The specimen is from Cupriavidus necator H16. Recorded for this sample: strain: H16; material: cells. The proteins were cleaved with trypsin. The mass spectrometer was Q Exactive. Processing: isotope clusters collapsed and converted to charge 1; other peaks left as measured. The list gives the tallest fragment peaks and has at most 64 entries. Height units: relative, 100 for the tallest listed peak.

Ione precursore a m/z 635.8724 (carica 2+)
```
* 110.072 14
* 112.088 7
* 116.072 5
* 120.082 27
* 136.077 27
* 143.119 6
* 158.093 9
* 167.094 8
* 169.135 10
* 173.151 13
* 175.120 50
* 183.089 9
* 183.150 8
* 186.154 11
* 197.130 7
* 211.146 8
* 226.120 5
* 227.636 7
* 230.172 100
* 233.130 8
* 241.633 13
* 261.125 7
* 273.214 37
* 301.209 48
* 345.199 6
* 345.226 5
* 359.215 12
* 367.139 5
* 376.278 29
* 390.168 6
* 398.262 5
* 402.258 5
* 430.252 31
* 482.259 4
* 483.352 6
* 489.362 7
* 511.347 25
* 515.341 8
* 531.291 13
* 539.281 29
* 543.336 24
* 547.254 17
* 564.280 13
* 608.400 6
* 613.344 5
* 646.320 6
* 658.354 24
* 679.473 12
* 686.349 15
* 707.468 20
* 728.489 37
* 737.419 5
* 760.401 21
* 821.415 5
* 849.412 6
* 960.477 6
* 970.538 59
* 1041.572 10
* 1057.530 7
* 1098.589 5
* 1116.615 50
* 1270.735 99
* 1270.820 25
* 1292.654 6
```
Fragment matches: immonium R-17 = 112.088 | immonium Y = 136.077 | y1-17 = 158.093 | y1 = 175.120 | whole tag = 230.172 | a1 = 273.214 | b1 = 301.209 | int. PYE = 390.168 | b2 = 398.262 | a3 = 483.352 | b3 = 511.347 | y4-17 = 547.254 | y4 = 564.280 | b4 = 608.400 | y5-17 = 646.320 | a5 = 679.473 | b5 = 707.468 | y6 = 760.401 | y8 = 970.538 | precursor = 1270.735
Proposed peptide: (+229.16)-APLPVPYER (prob. 0.99)
Molecular formula: C57[13C]4H96N13[15N]O15 | Calculated monoisotopic mass: 1269.7284 Da | Share of listed intensity explained: 51% | Bond coverage: 6 of 8 | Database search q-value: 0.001 | Precursor neutral mass: 1269.730 Da | Stretches of unproven order: P6-E8